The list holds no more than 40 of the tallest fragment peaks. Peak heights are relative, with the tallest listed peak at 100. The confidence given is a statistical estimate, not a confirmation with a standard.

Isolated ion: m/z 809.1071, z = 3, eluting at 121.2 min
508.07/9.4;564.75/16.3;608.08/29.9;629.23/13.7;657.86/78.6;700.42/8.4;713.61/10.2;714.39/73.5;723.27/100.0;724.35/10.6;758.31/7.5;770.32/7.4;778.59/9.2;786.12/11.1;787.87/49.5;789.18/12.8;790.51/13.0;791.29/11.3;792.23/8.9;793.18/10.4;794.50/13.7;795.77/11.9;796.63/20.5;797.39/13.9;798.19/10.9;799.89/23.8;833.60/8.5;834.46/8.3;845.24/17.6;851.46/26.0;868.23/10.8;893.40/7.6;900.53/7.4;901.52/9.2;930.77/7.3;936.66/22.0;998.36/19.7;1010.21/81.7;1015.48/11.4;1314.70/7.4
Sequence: [+229.1629]-ESPPEVFIEGIFQPSYK[+229.1629]
Chance of being right: 90%
Other candidates: none found
PTMs: a TMT 6/10/11-plex tag on the N-terminus and a TMT 6/10/11-plex tag on K17; Molecular formula: C109[13C]8H175N21[15N]2O32; Calculated mass: 2424.2983 Da; Backbone bonds with an ion: 10 of 16; Protein: Zinc finger FYVE domain-containing protein 26 (Zfyve26, Q5DU37); Residues: 2187-2203; Species: Mus musculus
Fragment matches: y(4) at 723.27 | y(5) at 851.46 | y(6) at 998.36 | y(13)++ at 893.40 | b(6) at 868.23 | b(7) at 1015.48 | b(8)++ at 564.75 | b(9)++ at 629.23 | b(10) at 1314.70 | b(10)++ at 657.86 | b(11)++ at 714.39 | b(12)++ at 787.87 | b(14)++ at 900.53 | y(11)-H2O++ at 770.32 | y(4) 13C at 724.35

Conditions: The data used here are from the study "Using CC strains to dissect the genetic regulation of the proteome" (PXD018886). The origin of the sample is Mus musculus. The sample: material: liver; strain: Collaborative Cross inbred strains (mixed); mixed: 10 Collaborative Cross mice of both sexes plus pooled reference channel. Digest: trypsin. The measurements used Orbitrap Fusion Lumos as the mass spectrometer and CID for fragmentation. The fragment scans are low resolution (about ±0.5 m/z).